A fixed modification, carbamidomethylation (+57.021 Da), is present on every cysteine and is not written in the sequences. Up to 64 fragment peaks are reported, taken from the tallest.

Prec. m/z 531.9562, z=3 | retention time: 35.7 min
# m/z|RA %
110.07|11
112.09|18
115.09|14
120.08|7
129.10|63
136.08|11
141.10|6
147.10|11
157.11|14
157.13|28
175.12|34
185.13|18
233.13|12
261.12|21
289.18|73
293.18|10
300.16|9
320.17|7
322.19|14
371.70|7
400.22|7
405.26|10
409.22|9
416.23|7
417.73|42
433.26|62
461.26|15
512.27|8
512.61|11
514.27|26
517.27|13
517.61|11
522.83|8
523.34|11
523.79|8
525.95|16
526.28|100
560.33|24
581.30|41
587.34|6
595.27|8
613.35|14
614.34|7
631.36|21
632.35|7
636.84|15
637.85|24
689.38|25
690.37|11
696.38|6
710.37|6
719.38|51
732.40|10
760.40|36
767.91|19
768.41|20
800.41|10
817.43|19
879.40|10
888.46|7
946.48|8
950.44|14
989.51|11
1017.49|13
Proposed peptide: RYLPTEQEVRFR (99%)
Calculated mass: 1592.8423 Da | Intensity explained: 63% | Bond coverage: 9 of 11 | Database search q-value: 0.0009 | Protein: FAD-dependent oxidoreductase domain-containing protein 2 (FOXRED2, Q8IWF2) | Organism: Homo sapiens
Assignments: y1 = 175.12, y2 = 322.19, y4 2+ = 289.18, y6 2+ = 417.73, y9 2+ = 581.30, y10 2+ = 637.85, y11 2+ = 719.38, b2 = 320.17, b3 = 433.26, b5 = 631.36, b6 = 760.40, b7 = 888.46, b8 = 1017.49, b10 2+ = 636.84, b11 2+ = 710.37, y1-H2O = 157.11, y3-NH3 = 461.26, y4-NH3 = 560.33, y5-NH3 = 689.38, y6-NH3 = 817.43, y6-NH3 2+ = 409.22, y7-NH3 = 946.48, b3-NH3 = 416.23, b5-H2O = 613.35, b6-H2O 2+ = 371.70, a3 = 405.26, a6 = 732.40, a8 = 989.51, p-NH3 3+ = 526.28, Imm-R-NH3 = 112.09, Imm-F = 120.08, Imm-Y = 136.08

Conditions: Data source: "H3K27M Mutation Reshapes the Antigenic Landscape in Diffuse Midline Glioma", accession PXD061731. Species of origin: Homo sapiens. Sample details: strain: BT245; material: cells; genotype: H3K27M mutant (parental); health: diffuse midline glioma, H3K27-altered; treatment: untreated; medium: tumour stem medium; extract: HLA class I immunoprecipitation (W6/32). Was there a digestion step? No, the peptides were measured without protease treatment. Peptides were fragmented with HCD and the spectra were recorded on Orbitrap Exploris 480.